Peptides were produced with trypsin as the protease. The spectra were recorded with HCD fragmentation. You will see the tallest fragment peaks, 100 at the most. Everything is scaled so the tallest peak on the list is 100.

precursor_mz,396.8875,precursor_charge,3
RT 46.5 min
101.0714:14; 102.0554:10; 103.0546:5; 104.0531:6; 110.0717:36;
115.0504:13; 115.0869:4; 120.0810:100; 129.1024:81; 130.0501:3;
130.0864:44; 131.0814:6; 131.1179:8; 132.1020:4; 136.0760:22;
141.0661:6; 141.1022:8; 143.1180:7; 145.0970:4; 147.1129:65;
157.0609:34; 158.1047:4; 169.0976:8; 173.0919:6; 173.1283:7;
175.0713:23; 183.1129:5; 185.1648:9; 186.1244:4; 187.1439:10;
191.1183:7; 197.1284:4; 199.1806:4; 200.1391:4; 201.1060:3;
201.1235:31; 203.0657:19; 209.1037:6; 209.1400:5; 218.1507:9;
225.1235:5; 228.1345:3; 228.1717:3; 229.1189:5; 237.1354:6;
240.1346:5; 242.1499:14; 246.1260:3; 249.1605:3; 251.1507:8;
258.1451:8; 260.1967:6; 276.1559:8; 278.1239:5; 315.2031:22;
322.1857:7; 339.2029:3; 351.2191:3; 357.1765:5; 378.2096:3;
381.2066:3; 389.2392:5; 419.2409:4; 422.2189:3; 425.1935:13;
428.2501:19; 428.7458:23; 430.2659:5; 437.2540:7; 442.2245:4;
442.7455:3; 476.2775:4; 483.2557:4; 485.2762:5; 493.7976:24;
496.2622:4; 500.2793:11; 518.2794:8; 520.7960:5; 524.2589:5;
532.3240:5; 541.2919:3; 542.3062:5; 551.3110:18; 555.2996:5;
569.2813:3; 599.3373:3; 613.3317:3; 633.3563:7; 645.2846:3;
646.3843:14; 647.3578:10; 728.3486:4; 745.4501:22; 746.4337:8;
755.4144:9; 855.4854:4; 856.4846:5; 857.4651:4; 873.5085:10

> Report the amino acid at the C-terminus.
K, that is, lysine.

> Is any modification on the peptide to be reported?
Nope.

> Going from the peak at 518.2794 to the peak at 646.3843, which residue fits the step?
A gap of 128.1049 fits lysine (K), residue mass 128.0950.

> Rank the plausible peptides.
1) SDIQVKELEK: 99%

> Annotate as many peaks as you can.
ion	m/z
y1	147.1129
y2	276.1559
y3	389.2392
y4	518.2794
y5	646.3843
y6	745.4501
y7	873.5085
y7^2	437.2540
y8^2	493.7976
y9^2	551.3110
b2	203.0657
y1-H2O	129.1024
y1-NH3	130.0864
y2-H2O	258.1451
y4-H2O	500.2793
y7-H2O	855.4854
y7-NH3	856.4846
y7-H2O^2	428.2501
y7-NH3^2	428.7458
y8-NH3^2	485.2762
y9-H2O^2	542.3062
a2	175.0713
DIQ internal	357.1765
immonium Q	101.0714
immonium E	102.0554

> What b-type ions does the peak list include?
b2.

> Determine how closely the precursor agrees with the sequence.
Computed m/z 396.8872, giving +0.8 ppm error.

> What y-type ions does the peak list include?
y1, y2, y3, y4, y5, y6, y7, y8 and y9.